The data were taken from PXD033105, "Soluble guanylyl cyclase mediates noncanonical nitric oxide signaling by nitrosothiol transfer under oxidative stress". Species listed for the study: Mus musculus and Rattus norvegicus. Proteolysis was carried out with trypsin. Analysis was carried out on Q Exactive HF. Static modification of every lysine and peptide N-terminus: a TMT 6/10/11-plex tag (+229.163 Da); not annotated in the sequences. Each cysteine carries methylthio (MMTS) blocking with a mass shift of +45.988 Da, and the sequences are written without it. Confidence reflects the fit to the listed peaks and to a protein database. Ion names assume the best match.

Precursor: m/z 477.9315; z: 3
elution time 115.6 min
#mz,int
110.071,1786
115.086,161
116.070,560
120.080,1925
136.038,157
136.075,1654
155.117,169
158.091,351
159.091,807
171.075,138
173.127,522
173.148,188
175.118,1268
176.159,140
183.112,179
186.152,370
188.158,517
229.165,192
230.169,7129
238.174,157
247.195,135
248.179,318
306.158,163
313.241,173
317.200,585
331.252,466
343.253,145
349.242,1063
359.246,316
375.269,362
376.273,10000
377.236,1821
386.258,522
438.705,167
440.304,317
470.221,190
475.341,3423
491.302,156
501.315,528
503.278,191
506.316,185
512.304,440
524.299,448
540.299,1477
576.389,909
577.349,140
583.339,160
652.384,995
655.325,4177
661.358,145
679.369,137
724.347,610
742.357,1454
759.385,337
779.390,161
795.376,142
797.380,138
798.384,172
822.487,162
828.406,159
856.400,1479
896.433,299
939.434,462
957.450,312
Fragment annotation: 376.273 (y1 +K) | 475.341 (y2 +V) | 238.174 (y2++) | 576.389 (y3 +T) | 377.236 (b1 +F) | 540.299 (b2 +Y) | 655.325 (b3 +D) | 742.357 (b4 +S) | 856.400 (b5 +N) | 957.450 (b6 +T) | 359.246 (y1-NH3) | 724.347 (b4-H2O) | 939.434 (b6-H2O) | 349.242 (a1) | 512.304 (a2) | 828.406 (a5) | 120.080 (F immonium) | 136.075 (Y immonium) | 230.169 (whole tag)
ID: FYDSNTVK (prob. 99%)
Mods: only the fixed ones | Precursor mass error: -5.9 ppm | Intensity explained: 71% | Backbone bonds with an ion: 7 of 7 | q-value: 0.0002 | Measured neutral mass: 1430.773 Da | Order not fixed by the main ion series: none